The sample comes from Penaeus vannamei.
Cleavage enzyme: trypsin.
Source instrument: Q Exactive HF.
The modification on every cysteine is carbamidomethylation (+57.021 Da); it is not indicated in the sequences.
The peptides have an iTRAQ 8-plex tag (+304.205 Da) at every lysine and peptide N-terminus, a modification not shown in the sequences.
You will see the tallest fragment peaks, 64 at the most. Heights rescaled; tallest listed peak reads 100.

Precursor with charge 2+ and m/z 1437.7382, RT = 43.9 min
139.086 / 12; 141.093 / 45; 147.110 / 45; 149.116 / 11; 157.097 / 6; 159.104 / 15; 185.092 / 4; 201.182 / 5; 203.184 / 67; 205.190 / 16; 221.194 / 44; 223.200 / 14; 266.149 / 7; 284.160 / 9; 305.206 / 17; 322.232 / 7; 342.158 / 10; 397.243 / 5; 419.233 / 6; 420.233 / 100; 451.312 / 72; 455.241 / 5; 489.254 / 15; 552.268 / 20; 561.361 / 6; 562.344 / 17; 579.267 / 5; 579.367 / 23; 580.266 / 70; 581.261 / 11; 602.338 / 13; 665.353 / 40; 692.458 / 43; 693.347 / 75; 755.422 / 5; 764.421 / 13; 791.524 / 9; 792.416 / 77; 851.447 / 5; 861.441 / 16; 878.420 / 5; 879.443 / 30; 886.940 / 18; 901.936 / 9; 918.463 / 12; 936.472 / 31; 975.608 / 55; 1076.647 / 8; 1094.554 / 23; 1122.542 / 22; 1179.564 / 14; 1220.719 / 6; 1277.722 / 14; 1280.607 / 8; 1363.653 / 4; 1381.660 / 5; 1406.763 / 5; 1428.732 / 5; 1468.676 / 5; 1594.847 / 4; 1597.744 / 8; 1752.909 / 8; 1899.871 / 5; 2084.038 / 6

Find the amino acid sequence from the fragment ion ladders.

Taking the precursor at m/z 1437.7382 with its charge of 2+, we get a neutral mass of 2873.462 Da.

In the y series, reading runs from the C-terminus and begins at water plus a proton (19.018):
y1 451.312: +432.294 = K(+304.21)
y2 579.367: +128.055 = Q
y3 692.458: +113.091 = L/I
y4 791.524: +99.066 = V
y6 975.608: +184.084 = a gap consistent with P + S
y7 1076.647: +101.039 = T
y9 1220.719: +144.072 = a gap consistent with G + S
y10 1277.722: +57.003 = G
y11 1406.763: +129.041 = E
y13 1594.847: +188.084 = a gap consistent with S + T
y15 1752.909: +158.062 = a gap consistent with A + S, or G + T
Whole peptide (MH+) minus the last y ion: 1121.56 = a gap of unknown composition

b ladder (N-terminus first), start = proton (1.007):
b1 420.233: +419.226 = D with the terminal +304.21
b2 580.266: +160.033 = C(+57.02)
b3 693.347: +113.081 = L/I
b4 792.416: +99.069 = V
b5 879.443: +87.027 = S
b6 936.472: +57.029 = G
b7 1122.542: +186.070 = W
b8 1179.564: +57.022 = G
b9 1280.607: +101.043 = T
b10 1381.660: +101.053 = T
b11 1468.676: +87.016 = S

From these steps alone: DCLVSGWGTTSEG{144.072}T{184.084}VLQK. Mass does not tell L from I, so L stands for either.

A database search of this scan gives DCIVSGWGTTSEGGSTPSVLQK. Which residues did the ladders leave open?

The gap of 144.072 is GS, calculated 144.053.
The gap of 184.084 is PS, calculated 184.085.
The whole peptide comes to 2873.469 Da, against 2873.462 measured.

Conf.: 99%
Fragment ions: {"157.097": "int. PS-CO", "185.092": "int. PS", "397.243": "int. PSVL", "420.233": "b1", "451.312": "y1", "552.268": "a2", "561.361": "y2-H2O", "562.344": "y2-NH3", "579.367": "y2", "580.266": "b2", "665.353": "a3", "692.458": "y3", "693.347": "b3", "764.421": "a4", "791.524": "y4", "792.416": "b4", "851.447": "a5", "861.441": "b5-H2O", "879.443": "b5", "918.463": "b6-H2O", "936.472": "b6", "975.608": "y6", "1076.647": "y7", "1094.554": "a7", "1122.542": "b7", "1179.564": "b8", "1220.719": "y9", "1277.722": "y10", "1280.607": "b9", "1363.653": "b10-H2O", "1381.660": "b10", "1406.763": "y11", "1428.732": "prec-H2O++", "1468.676": "b11", "1594.847": "y13", "1597.744": "b12", "1752.909": "y15", "1899.871": "b16"}